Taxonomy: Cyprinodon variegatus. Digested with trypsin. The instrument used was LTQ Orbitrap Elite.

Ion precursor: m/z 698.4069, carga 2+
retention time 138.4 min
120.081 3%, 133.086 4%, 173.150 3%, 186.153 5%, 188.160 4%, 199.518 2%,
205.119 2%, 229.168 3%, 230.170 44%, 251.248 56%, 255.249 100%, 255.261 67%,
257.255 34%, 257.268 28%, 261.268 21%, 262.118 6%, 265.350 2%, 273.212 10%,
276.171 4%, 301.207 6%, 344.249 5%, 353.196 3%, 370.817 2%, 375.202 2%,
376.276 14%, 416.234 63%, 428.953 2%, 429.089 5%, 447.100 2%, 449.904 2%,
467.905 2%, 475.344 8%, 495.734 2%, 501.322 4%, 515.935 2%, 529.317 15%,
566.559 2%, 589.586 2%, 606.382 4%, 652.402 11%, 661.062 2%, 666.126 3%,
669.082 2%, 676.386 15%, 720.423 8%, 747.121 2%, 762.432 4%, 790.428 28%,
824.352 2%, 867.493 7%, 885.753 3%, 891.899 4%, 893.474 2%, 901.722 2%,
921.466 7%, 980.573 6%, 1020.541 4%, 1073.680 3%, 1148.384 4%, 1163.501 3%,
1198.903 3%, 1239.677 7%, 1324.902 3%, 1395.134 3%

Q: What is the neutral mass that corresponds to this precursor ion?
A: In daltons, 1394.799, from (m/z − 1.00728) × 2.

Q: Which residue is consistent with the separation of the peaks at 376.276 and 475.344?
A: Gap: 99.068 | Match: valine (V) | Residue mass: 99.068

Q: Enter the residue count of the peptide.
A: The peptide has 8 residues.

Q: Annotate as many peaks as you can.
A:
376.276	y1
475.344	y2
606.382	y3
720.423	y4
867.493	y5
980.573	y6
301.207	b1
416.234	b2
529.317	b3
676.386	b4
790.428	b5
921.466	b6
1020.541	b7
273.212	a1
501.322	a3
762.432	a5
893.474	a6
375.202	internal-IFN
120.081	imm. F
230.170	cleaved tag

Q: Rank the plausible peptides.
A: [+229.1629]-ADIFNMVK[+229.1629] [near certain]

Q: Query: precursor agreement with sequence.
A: The error is -0.4 ppm, given a calculated m/z of 698.4072.